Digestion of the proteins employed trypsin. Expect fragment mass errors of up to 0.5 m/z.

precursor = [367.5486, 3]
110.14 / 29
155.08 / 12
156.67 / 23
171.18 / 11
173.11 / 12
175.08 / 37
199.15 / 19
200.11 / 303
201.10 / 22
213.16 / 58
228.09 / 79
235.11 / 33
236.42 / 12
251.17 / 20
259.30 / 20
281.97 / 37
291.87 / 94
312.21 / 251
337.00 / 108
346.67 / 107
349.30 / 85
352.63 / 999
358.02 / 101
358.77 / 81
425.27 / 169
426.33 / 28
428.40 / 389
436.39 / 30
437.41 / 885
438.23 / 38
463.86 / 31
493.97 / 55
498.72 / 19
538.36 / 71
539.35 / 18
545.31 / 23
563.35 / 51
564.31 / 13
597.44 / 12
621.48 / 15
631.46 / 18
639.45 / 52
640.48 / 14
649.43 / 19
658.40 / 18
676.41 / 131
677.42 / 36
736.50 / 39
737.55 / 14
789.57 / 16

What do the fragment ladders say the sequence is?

Precursor m/z 367.5486 at 3+ works out to 1099.624 Da neutral mass.

The y ions, taken from the C-terminus, build up from water plus a proton (19.018):
y1 175.08: +156.06 = R
y2 312.21: +137.13 = H
y3 425.27: +113.06 = L/I
y4 538.36: +113.09 = L/I
y5 639.45: +101.09 = T
y6 736.50: +97.05 = P
Interval from the last y ion to the full peptide (MH+): 364.13 = an unassigned stretch

Starting from a proton (1.007), the b series reads from the N-terminus:
b2 228.09: +227.08 = perhaps A + R, or K/Q + V, or L/I + N (order unknown)
b 563.35: +335.26 = an unassigned stretch
b 676.41: +113.06 = L/I
Delta mass, final b ion to full peptide (MH+ minus water): 406.21 = an unassigned stretch

Joining the ladders at b 228.09 and y 736.50: 137.05 = H

Sequence with mass gaps: <227.08>HPTLLHR. L stands for leucine or isoleucine, which have the same mass.

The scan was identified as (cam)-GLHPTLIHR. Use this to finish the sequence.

227.08: (cam)-GL, 227.127 by calculation
Total: 1099.625 Da calculated, 1099.624 Da from the precursor.

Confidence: 90%
Labelled peaks: Imm-H (110.14), y2 2+ (156.67), y1 (175.08), a2 (200.11), y3 2+ (213.16), b2 (228.09), y7 3+ (291.87), y2 (312.21), y3 (425.27), y3 isotope (426.33), y7-H2O 2+ (428.40), y7 2+ (437.41), b8 2+ (463.86), y8 2+ (493.97), y4 (538.36), y4 isotope (539.35), b5-H2O (545.31), b5 (563.35), b5 isotope (564.31), y5 (639.45), y5 isotope (640.48), b6 (676.41), b6 isotope (677.42), y6 (736.50), y6 isotope (737.55)